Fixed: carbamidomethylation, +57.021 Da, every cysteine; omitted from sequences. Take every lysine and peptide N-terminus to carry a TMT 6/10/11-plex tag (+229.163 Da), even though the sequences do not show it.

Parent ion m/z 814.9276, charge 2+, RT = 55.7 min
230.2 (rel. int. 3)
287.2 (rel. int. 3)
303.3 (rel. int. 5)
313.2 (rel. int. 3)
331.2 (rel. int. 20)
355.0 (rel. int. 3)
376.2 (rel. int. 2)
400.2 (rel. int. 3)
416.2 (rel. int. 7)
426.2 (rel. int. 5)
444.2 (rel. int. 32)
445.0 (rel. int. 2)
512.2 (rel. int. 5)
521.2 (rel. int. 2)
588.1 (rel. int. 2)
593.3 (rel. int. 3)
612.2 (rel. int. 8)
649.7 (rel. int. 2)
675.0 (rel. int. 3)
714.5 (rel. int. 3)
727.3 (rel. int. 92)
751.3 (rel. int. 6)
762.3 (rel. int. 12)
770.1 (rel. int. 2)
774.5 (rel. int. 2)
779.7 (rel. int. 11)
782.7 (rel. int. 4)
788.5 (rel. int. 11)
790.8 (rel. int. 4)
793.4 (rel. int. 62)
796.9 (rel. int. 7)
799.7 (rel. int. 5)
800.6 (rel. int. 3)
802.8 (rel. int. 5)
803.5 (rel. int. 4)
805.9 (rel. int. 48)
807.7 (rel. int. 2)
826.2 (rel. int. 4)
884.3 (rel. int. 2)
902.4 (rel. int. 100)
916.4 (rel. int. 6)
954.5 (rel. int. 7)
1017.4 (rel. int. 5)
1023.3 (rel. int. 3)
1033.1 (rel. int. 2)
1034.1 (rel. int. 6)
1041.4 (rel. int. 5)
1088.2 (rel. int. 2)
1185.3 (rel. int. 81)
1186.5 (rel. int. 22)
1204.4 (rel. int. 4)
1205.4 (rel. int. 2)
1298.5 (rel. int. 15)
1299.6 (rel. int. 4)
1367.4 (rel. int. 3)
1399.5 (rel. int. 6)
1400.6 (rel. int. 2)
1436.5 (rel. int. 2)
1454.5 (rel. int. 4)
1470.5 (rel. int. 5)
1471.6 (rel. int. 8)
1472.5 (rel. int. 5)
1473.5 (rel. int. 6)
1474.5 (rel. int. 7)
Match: TLPADVQSYYSR (firm)
Elemental formula: C70[13C]4H114N17[15N]O23 | Calculated mass: 1627.8409 Da | Matched intensity: 65% | Bond coverage: 7 of 11 | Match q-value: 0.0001 | From protein: SR-related CTD-associated factor 11 (Scaf11, E9PZM7) | Location: 1170-1181
Matched peaks: 303.3 a1+ | 331.2 b1+ | 416.2 a2+ | 426.2 b2-H2O+ | 444.2 b2+ | 588.1 y4+ | 593.3 y10++ | 612.2 b4+ | 727.3 b5+ | 805.9 precursor-H2O++ | 884.3 y7-H2O+ | 902.4 y7+ | 954.5 b7+ | 1017.4 y8+ | 1041.4 b8+ | 1185.3 y10+ | 1186.5 y10+ M+1 | 1298.5 y11+ | 1299.6 y11+ M+1 | 1454.5 b11+

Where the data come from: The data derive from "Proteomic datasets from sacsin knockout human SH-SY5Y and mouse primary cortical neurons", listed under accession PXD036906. The sample comes from Mus musculus. Digestion enzyme: trypsin. Acquired with CID fragmentation. Fragment m/z values are accurate only to about 0.5.